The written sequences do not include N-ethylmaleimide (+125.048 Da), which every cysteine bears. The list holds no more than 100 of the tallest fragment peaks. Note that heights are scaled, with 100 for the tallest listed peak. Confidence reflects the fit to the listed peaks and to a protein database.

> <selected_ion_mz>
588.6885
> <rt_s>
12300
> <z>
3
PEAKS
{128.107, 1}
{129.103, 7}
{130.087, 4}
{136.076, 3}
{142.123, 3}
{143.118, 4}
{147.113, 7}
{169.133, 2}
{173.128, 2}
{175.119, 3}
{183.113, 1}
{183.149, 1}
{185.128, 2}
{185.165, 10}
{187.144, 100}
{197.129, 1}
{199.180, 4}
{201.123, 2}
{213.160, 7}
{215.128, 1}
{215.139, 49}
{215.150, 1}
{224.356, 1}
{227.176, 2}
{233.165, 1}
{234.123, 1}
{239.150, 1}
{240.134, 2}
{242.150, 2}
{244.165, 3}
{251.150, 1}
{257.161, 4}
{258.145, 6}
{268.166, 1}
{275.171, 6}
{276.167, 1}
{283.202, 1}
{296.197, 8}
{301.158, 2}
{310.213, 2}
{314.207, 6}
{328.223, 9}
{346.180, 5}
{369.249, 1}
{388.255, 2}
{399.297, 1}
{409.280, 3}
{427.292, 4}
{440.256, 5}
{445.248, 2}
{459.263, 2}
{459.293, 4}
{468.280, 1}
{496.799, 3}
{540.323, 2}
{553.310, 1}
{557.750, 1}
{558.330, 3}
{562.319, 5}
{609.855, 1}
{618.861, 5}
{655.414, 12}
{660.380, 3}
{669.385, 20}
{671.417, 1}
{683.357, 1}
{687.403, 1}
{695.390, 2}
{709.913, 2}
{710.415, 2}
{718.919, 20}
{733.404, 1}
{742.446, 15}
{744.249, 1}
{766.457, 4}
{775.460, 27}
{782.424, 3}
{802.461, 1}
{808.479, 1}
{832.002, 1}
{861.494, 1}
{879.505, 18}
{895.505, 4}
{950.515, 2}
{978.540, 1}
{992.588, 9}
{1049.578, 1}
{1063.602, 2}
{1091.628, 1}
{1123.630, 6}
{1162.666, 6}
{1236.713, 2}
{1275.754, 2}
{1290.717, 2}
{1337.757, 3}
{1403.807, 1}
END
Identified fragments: 187.14 -> a2; 215.14 -> b2; 775.46 -> y14 2+; 669.39 -> y12 2+; 718.92 -> y13 2+; 879.51 -> y8; 742.45 -> y7; 655.41 -> y6; 185.17 -> int IV-CO; 328.22 -> b3; 992.59 -> y9; 296.20 -> int IVT-H2O; 213.16 -> int IV; 129.10 -> y1-H2O; 147.11 -> y1; 258.15 -> y2-NH3; 1123.63 -> y10; 314.21 -> int IVT; 275.17 -> y2; 618.86 -> y11 2+; 346.18 -> int TLM; 562.32 -> y10 2+; 440.26 -> y8 2+; 427.29 -> b4; 257.16 -> y2-H2O; 766.46 -> y14-H2O 2+; 130.09 -> y1-NH3; 459.29 -> y4; 199.18 -> int LI-CO; 496.80 -> y9 2+; 409.28 -> b4-H2O; 660.38 -> y12-H2O 2+; 1337.76 -> y12; 388.26 -> y3; 445.25 -> int VTLM; 227.18 -> int LI; 201.12 -> int VT; 710.42 -> y13-H2O 2+ M+1; 242.15 -> int LQ; 459.26 -> int TLML; 709.91 -> y13-H2O 2+; 173.13 -> int VT-CO; 1236.71 -> y11; 310.21 -> b3-H2O; 185.13 -> int AL; 399.30 -> a4; 251.15 -> int LH; 197.13 -> b2-H2O; 609.86 -> y11-H2O 2+; 832.00 -> y15 2+; 861.49 -> y8-H2O; 183.11 -> int VT-H2O; 268.17 -> int PVA; 1091.63 -> b10-H2O; 553.31 -> y10-H2O 2+
Suggested sequence: TLIVTLMLHSPVALQK, 99%
PTMs: none | Precursor error: +3.3 ppm | Intensity explained: 85% | Source protein: Exportin-2 (Cse1, Q9XZU1)

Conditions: In terms of species, the sample is from Drosophila melanogaster. Sample details: strain: S2R+; material: cells; genotype: control knockdown (lacZ dsRNA). For digestion, trypsin was used. MS instrument: Q Exactive Plus | fragmentation: HCD.